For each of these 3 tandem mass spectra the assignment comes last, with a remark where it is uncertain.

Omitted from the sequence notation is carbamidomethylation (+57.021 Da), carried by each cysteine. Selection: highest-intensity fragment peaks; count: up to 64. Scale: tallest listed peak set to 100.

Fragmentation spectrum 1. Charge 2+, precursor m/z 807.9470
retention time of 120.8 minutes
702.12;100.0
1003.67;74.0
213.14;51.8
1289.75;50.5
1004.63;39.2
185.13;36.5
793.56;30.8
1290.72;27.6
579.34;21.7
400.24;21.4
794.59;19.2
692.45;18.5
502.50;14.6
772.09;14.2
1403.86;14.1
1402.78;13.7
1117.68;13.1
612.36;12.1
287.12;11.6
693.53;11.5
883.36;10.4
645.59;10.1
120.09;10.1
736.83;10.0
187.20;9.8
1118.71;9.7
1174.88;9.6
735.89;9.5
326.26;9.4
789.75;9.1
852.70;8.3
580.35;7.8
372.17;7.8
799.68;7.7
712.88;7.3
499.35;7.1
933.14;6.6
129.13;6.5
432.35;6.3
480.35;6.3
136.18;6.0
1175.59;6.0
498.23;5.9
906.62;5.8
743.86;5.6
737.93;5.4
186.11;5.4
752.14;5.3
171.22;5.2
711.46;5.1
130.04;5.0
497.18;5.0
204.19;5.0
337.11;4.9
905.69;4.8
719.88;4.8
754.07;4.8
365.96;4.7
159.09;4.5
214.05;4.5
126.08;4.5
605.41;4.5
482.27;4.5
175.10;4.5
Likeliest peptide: LVIN[Deamidated]GNPITIFQER
How sure: 0.70
Other contenders: LVINGN[Deamidated]PITIFQER 0.20
Same sequence; the site is what is uncertain.
Protein match: Glyceraldehyde-3-phosphate dehydrogenase (GAPDH, P04406)
Peak identities for the leading candidate: 702.12 [y12(2+)], 1003.67 [y8], 213.14 [b2], 1289.75 [y11], 1004.63 [y8 M+1], 185.13 [a2], 793.56 [y6], 1290.72 [y11 M+1], 579.34 [y4], 794.59 [y6 M+1], 692.45 [y5], 502.50 [y8(2+)], 1403.86 [y12 M+1], 1402.78 [y12], 1117.68 [y9], 612.36 [b6], 287.12 [y2-NH3], 645.59 [y11(2+)], 120.09 [imm F], 1118.71 [y9 M+1], 1174.88 [y10], 326.26 [b3], 580.35 [y4 M+1], 432.35 [y3], 480.35 [b5-H2O], 498.23 [b5], 905.69 [b9-H2O], 175.10 [y1]

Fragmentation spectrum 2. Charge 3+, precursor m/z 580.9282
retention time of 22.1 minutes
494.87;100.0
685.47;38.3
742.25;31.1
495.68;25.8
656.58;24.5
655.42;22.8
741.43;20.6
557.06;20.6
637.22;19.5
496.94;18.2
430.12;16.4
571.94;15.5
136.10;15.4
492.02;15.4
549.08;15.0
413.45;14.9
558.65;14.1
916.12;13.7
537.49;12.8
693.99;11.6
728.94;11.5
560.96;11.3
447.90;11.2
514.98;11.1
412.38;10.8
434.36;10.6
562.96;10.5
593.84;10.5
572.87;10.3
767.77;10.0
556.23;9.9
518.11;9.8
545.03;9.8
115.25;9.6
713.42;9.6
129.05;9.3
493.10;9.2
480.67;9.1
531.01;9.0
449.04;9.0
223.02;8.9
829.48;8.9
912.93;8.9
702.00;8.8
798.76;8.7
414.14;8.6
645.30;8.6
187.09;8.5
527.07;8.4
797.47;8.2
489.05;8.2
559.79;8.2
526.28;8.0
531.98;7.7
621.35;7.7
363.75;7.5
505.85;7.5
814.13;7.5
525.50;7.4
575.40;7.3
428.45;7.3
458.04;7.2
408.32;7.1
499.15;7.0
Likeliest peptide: GRHGSGSGQ[Deamidated]SSSYGPYR
How sure: 0.90
Modifications: deamidation on Q9; Chemical formula: C71H105N25O27; Protein match: Hornerin (HRNR, Q86YZ3); Order not shown by the fragments: G1-S5, G6-Q9, S12-Y13, G14-R17
Peak identities: 494.87 [b5], 742.25 [y6], 495.68 [b5 M+1], 637.22 [y5-H2O], 136.10 [imm Y], 492.02 [y4], 916.12 [y8]

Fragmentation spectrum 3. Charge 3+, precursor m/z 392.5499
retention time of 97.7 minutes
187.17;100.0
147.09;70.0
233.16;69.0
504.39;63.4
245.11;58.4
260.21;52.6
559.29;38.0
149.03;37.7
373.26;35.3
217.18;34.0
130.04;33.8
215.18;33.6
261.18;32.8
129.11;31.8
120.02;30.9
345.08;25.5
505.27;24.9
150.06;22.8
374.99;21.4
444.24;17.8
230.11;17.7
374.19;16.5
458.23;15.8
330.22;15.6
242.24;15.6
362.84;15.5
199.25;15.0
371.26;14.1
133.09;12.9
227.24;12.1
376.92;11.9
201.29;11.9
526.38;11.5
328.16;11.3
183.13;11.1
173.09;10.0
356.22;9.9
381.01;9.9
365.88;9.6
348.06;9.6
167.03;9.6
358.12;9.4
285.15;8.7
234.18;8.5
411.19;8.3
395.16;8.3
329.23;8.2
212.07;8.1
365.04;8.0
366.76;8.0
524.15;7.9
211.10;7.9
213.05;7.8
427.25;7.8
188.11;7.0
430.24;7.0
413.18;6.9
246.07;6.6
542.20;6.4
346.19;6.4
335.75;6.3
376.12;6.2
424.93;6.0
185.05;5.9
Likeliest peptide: TLN[Deamidated]NDIMLIK
How sure: 0.60
Other contenders: TLNN[Deamidated]DIMLIK 0.40
Same sequence; the site is what is uncertain.
Peak identities for the leading candidate: 187.17 [a2], 147.09 [y1], 504.39 [y4], 260.21 [y2], 559.29 [b5], 373.26 [y3], 215.18 [b2], 129.11 [y1-H2O], 505.27 [y4 M+1], 444.24 [b4], 330.22 [b3], 242.24 [y2-H2O], 427.25 [b4-NH3], 542.20 [b5-NH3]

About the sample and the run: Sample from Homo sapiens. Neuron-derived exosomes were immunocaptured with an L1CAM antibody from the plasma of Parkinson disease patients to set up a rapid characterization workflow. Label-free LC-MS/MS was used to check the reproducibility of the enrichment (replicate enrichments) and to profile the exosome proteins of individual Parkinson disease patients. Digestion protease: trypsin. The spectra come from Orbitrap Fusion, and fragmentation was by HCD. Fragments were measured at unit resolution, so match them within 0.5 m/z.